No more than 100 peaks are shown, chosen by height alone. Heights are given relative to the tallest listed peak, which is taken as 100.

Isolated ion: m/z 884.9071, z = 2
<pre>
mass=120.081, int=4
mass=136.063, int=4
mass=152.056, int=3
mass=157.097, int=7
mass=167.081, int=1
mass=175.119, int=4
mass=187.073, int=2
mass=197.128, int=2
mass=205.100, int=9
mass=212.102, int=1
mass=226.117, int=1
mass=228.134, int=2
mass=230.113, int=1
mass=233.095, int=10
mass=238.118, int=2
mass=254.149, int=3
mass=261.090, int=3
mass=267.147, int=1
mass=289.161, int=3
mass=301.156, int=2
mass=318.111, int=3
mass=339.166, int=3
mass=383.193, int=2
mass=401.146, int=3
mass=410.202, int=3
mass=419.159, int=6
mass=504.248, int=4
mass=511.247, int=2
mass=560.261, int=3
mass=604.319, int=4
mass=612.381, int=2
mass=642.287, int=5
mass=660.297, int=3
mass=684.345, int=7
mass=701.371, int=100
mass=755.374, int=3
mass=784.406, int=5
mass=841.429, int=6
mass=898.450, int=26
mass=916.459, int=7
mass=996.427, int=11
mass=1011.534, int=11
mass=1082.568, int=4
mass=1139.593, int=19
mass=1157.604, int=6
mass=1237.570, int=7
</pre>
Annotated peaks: 120.081 = Imm-F | 175.119 = y(1) | 205.100 = a(2) | 228.134 = int GIG | 233.095 = b(2) | 261.090 = int ME | 289.161 = y(2) | 318.111 = int MEG | 401.146 = b(4)-H2O | 419.159 = b(4) | 604.319 = y(5) | 642.287 = b(7)-H2O | 660.297 = b(7) | 684.345 = y(6)-NH3 | 701.371 = y(6) | 755.374 = b(8)-H2O | 784.406 = y(7)-H3PO4 | 841.429 = y(8)-H3PO4 | 898.450 = y(9)-H3PO4 | 996.427 = y(9) | 1011.534 = y(10)-H3PO4 | 1082.568 = y(11)-H3PO4 | 1139.593 = y(12)-H3PO4 | 1237.570 = y(12)
Sequence: TMEGIGAIGGT(+79.97)PPAFNR, probability 99%
PTMs: phosphorylation on T11
Elemental formula: C73H118N21O26PS
Precursor error: -1.1 ppm
Matched intensity: 80%
From protein: Non-POU domain-containing octamer-binding protein (NONO, Q15233)
Protein positions: 440-456
Precursor neutral mass: 1767.800 Da
Termini: one end was not made by the enzyme
Order taken from the database: T1-M2, E3-G4, G6-A7, G9-T11, P13-F15

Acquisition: Sampled organism(s): Homo sapiens. Recorded for this sample: material: cancer cell line. The sample was digested using trypsin. Spectra from Q Exactive Plus.